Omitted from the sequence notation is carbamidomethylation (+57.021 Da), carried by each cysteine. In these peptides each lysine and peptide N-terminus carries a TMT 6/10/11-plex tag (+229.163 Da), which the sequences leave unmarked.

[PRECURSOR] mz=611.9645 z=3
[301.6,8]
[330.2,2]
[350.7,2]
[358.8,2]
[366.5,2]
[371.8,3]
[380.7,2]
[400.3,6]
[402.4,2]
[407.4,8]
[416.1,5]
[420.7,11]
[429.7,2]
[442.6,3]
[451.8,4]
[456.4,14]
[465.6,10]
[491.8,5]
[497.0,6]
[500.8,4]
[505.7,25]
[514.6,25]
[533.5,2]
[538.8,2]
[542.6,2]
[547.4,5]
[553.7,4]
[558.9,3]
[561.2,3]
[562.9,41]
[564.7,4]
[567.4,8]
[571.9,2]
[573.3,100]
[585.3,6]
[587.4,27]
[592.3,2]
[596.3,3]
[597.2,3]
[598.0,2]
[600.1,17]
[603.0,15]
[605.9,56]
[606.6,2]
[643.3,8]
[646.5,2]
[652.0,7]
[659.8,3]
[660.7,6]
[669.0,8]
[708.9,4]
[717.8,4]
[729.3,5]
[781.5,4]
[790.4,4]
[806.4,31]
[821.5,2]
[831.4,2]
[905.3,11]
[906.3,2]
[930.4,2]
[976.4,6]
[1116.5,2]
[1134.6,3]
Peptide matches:
* RFS[Phospho]GTAVYENPQR (confidence 0.99)
PTMs: phosphorylation on S3
Elemental formula: C74[13C]4H122N22[15N]O26P
Calculated monoisotopic mass: 1832.8774 Da
Precursor mass error: -3.1 ppm
Measured neutral mass: 1832.872 Da
Order not fixed by the main ion series: R1-S3, G4-T5, P11-R13
Peak labels: 605.9 parent-H2O^3 | 806.4 y6 | 587.4 b8-H2O^2 | 505.7 b7-H2O^2 | 514.6 b7^2 or y4 | 456.4 b6-H2O^2 | 905.3 y7 | 465.6 b6^2 or b7-H3PO4^2 | 669.0 b10-H3PO4^2 | 643.3 y5 | 301.6 b3-H3PO4^2 | 400.3 y3 | 976.4 y8 | 660.7 b9^2 | 547.4 b8-H3PO4^2 | 416.1 b6-H3PO4^2 | 781.5 b12-H3PO4^2 | 596.3 b8^2 | 1134.6 y10 | 831.4 b6-H3PO4 | 350.7 b3^2 | 330.2 b4-H3PO4^2 | 930.4 b7-H3PO4 | 906.3 y7 isotope

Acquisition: The biological source of the sample is Homo sapiens. Protease used: trypsin. For these measurements the instrument was Orbitrap Fusion Lumos and fragmentation was done by CID. The fragment scans are low resolution (about ±0.5 m/z).